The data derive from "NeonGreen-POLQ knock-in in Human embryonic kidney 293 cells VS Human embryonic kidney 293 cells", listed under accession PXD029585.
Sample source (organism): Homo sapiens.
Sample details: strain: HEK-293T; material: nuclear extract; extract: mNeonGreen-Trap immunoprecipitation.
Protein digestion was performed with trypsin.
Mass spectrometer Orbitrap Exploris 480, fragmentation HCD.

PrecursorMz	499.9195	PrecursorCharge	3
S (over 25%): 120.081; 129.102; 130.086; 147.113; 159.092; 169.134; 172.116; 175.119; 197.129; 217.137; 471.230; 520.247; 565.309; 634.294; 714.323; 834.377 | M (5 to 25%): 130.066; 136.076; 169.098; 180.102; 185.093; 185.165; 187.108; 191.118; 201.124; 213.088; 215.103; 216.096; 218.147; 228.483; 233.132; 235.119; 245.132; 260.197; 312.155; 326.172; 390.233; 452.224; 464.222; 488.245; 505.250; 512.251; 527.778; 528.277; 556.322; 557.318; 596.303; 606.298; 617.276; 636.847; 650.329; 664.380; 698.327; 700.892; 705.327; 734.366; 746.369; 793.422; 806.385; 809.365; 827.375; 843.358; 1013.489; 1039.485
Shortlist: {"RAYNEAEVLYNR": 0.99}
Modifications: none
Molecular formula: C65H100N20O21
Calculated mass: 1496.7372 Da
Precursor error: -0.3 ppm
Matched intensity: 21%
Cleavages seen: 7 of 11
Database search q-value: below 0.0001
Order not fixed by the main ion series: R1-N4, Y10-N11
Ion assignments: 136.076 (Y immonium), 175.119 (y1), 452.224 (y3), 488.245 (y8-H2O^2+), 505.250 (b4), 565.309 (y4), 596.303 (b10-H2O^2+), 606.298 (a5), 617.276 (b5-NH3), 634.294 (b5), 664.380 (y5), 705.327 (b6), 793.422 (y6), 834.377 (b7)